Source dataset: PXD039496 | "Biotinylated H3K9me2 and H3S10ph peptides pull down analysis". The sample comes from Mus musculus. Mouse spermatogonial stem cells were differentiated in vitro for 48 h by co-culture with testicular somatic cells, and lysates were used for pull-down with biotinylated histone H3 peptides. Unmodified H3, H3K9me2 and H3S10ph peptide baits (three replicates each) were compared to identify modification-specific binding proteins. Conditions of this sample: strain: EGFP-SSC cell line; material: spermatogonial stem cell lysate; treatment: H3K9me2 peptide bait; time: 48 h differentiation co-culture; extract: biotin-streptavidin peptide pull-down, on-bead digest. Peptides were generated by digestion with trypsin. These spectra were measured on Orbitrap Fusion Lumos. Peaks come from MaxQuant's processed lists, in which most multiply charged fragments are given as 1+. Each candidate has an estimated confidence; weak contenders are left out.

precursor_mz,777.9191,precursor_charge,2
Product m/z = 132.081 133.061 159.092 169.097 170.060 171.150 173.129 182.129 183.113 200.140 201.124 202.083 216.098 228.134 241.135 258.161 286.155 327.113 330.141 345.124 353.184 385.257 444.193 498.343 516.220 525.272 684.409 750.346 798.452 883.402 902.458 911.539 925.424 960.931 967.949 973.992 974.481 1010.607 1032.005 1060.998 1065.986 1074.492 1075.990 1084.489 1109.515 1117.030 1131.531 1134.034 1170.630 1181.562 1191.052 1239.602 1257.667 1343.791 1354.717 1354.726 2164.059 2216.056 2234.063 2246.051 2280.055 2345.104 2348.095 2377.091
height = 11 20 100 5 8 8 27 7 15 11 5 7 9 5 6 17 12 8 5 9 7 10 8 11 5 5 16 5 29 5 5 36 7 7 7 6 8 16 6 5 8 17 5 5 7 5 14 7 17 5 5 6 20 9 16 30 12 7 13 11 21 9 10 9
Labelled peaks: 385.257 -> y3, 498.343 -> y4, 684.409 -> y6, 798.452 -> y7, 911.539 -> y8, 1010.607 -> y9, 1170.630 -> y10, 1257.667 -> y11, 1354.717 -> y12, 201.124 -> b2, 183.113 -> b2-H2O, 173.129 -> a2, 327.113 -> int. PSC(+57.02)-H2O, 345.124 -> int. PSC(+57.02), 444.193 -> int. PSC(+57.02)V
Top candidate: SIPSC(+57.02)VLNGELPLR, very strong, 99%
Modifications: carbamidomethylation on C5
Chemical formula: C67H115N19O21S
Theoretical neutral mass: 1553.8236 Da
Intensity explained: 32%
Bonds covered: 9 of 13
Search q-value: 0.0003
Precursor neutral mass: 1553.824 Da
Termini: one end was not made by the enzyme
Residues whose order the peaks leave open: S1-I2, G9-E10, P12-R14